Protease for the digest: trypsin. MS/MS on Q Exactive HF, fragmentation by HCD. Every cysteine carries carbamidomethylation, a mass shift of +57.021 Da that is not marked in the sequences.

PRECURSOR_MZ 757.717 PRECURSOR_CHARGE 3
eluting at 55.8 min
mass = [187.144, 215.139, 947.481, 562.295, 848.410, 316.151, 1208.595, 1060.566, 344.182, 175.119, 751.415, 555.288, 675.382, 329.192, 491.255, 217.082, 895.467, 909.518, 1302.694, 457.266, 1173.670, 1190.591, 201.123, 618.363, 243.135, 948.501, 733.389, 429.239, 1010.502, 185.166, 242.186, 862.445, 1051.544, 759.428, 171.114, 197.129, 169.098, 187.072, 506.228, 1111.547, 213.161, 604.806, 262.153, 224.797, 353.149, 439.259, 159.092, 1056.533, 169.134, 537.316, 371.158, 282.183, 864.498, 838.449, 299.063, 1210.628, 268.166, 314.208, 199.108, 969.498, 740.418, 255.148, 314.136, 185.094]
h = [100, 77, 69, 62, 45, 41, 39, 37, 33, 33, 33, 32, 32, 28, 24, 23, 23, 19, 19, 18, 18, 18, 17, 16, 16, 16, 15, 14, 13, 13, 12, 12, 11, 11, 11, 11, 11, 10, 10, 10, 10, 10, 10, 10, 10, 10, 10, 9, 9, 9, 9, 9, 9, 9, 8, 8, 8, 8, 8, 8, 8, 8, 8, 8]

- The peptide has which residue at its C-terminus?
  R, arginine.

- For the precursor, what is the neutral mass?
  2270.129 Da. Working: subtract the proton mass 1.00728 from the m/z, then multiply by 3.

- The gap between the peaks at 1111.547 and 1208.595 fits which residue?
  That is a gap of 97.048, so it matches proline (P) (residue mass 97.053).

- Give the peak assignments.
  y1 175.119; b2 217.082; internal PTD 314.136; b3 316.151; y7-18(2+) 329.192; internal PTDG 371.158; b4 429.239; y5 491.255; y6 562.295; y12(2+) 604.806; y7 675.382; y8 838.449; y9 895.467; y19-18(2+) 969.498; y10 1010.502; y11 1111.547; y12-18 1190.591; y12 1208.595

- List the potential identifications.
  TDVLVDATTFPTDGYIASSAAR
Confidence: 90%
Not ruled out: none

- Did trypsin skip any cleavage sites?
  No missed cleavages.

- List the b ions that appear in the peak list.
  b2, b3 and b4.

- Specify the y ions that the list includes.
  y1, y5, y6, y7, y8, y9, y10, y11 and y12.

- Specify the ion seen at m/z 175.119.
  The signal at m/z 175.119 corresponds to y1, namely the last residue (R), charge 1+.